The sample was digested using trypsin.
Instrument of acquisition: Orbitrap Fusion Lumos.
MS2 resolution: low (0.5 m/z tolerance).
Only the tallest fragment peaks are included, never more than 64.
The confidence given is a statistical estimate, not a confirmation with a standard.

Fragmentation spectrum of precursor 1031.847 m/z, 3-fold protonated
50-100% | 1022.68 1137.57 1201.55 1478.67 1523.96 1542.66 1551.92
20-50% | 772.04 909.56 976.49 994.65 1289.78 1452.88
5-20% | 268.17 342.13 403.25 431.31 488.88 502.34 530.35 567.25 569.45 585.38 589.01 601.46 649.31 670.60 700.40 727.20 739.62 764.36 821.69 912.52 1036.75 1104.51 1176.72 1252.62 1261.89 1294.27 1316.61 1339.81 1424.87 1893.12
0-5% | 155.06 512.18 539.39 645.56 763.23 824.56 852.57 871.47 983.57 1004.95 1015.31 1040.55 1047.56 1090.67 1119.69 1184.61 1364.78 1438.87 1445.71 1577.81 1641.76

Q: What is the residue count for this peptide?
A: Its length is 30 residues.

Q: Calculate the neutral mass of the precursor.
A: 3092.519 Da, which is the difference m/z − 1.00728 multiplied by 3.

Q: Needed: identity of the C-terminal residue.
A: That is arginine (R).

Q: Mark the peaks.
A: 268.17 is b5-H2O^2+ | 431.31 is y4 | 488.88 is y9^2+ | 502.34 is y5 | 589.01 is b12^2+ | 601.46 is y12^2+ | 645.56 is b13^2+ | 649.31 is y6 | 727.20 is b14^2+ | 739.62 is b7 | 764.36 is y7 | 772.04 is y15^2+ | 821.69 is y16^2+ | 824.56 is a8 | 852.57 is b8 | 909.56 is b9 | 976.49 is y9 | 994.65 is a10 | 1015.31 is b20-H2O^2+ | 1022.68 is b10 | 1036.75 is y20^2+ | 1047.56 is y10 | 1104.51 is y11 | 1119.69 is b11 | 1176.72 is b12 | 1184.61 is y12-NH3 | 1201.55 is y12 | 1289.78 is b13 | 1316.61 is y13 | 1424.87 is a14 | 1445.71 is y14 | 1452.88 is b14 | 1542.66 is y15 | 1551.92 is b15 | 1641.76 is y16 | 1893.12 is b18

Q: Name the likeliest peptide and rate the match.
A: VVRPTGELGIPGLYVPEDPGAPDDM[Oxidation]AAQGR (very high, 99%)

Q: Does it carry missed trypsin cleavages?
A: Missed cleavages: none.

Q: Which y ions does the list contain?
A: y4, y5, y6, y7, y9, y10, y11, y12, y13, y14, y15, y16 and y20.